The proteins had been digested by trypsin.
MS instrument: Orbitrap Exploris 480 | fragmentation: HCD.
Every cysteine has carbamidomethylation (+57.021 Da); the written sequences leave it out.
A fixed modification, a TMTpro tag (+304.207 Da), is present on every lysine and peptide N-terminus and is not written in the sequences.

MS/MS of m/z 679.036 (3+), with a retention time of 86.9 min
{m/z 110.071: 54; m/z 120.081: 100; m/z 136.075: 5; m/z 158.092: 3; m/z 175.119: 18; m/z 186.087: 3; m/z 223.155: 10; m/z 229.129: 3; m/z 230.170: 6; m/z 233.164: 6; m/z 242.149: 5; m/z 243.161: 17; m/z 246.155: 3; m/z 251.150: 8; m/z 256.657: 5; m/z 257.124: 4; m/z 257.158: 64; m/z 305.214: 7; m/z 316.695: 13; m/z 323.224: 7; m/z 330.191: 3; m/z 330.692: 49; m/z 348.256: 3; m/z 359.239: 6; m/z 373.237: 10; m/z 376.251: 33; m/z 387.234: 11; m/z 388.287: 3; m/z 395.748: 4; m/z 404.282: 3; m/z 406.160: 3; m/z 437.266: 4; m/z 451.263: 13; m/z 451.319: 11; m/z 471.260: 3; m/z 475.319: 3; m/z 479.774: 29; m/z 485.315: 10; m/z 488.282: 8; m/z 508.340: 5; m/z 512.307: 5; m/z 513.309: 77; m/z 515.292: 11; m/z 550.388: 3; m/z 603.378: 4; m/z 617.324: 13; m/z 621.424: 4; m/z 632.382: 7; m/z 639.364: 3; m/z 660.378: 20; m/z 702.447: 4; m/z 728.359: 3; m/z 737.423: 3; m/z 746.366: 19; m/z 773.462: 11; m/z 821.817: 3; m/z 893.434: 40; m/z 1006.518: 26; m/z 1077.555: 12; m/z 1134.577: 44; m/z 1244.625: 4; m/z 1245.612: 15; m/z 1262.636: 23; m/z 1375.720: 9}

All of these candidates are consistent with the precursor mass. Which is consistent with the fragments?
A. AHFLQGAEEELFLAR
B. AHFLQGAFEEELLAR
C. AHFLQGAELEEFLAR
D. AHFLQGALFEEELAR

D - AHFLQGALFEEELAR. Looking at matched b and y ions, we get 18 for A, 18 for B, 18 for C and 22 for D.

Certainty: 0.99
Explained peaks:
110.071,immonium H
120.081,immonium F
158.092,y1-NH3
175.119,y1
186.087,internal QG
229.129,y2-NH3
242.149,internal LQ
246.155,y2
257.124,internal QGA
257.158,b2^2
305.214,tag ion
330.692,b3^2
348.256,a1
359.239,y3
376.251,b1
387.234,b4^2
406.160,internal FEE
451.263,b5^2
471.260,y4-NH3
479.774,b6^2
485.315,a2
488.282,y4
513.309,b2
515.292,b7^2
617.324,y5
632.382,a3
660.378,b3
728.359,y6-H2O
746.366,y6
773.462,b4
893.434,y7
1006.518,y8
1077.555,y9
1134.577,y10
1244.625,y11-H2O
1245.612,y11-NH3
1262.636,y11
1375.720,y12